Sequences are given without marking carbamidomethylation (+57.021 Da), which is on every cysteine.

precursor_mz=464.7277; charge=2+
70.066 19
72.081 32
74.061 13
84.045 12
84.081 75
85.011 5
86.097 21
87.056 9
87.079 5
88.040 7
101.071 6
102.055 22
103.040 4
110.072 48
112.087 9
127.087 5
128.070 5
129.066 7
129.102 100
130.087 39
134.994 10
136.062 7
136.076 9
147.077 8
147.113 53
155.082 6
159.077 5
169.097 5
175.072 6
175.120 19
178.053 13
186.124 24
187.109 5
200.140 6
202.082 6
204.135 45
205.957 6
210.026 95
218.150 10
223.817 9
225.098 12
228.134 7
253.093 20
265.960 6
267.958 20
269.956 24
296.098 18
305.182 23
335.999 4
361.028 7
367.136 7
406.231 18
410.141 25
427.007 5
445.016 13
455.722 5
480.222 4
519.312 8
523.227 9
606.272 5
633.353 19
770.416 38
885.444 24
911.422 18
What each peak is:
y1 +K 147.11
y2 +G 204.14
y3 +T 305.18
y4 +T 406.23
y5 +I 519.31
y6 +N 633.35
y7 +H 770.42
b2 +[+43.0058]-DH 296.10
b3 +N 410.14
b4 +I 523.23
y1-H2O 129.10
y1-NH3 130.09
y2-H2O 186.12
y2-NH3 187.11
b5-H2O 606.27
prec-H2O^2+ 455.72
immonium T 74.06
immonium K-NH3 84.08
immonium L/I 86.10
immonium N 87.06
immonium D 88.04
immonium H 110.07
Likeliest peptide: [+43.0058]-DHNITTGK (confidence 0.90)
Modifications: carbamylation on the N-terminus; Formula: C37H61N13O15; Mass error: -0.2 ppm; Matched intensity: 54%; Cleavages seen: 7 of 7; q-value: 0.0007; Neutral mass: 927.441 Da; Residues whose order the peaks leave open: none

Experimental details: Organisms in this study: Chlamydomonas reinhardtii and Saccharomyces cerevisiae. Protease: trypsin. Acquisition instrument: Q Exactive HF. The software merged each recognised isotope cluster into one peak at charge 1.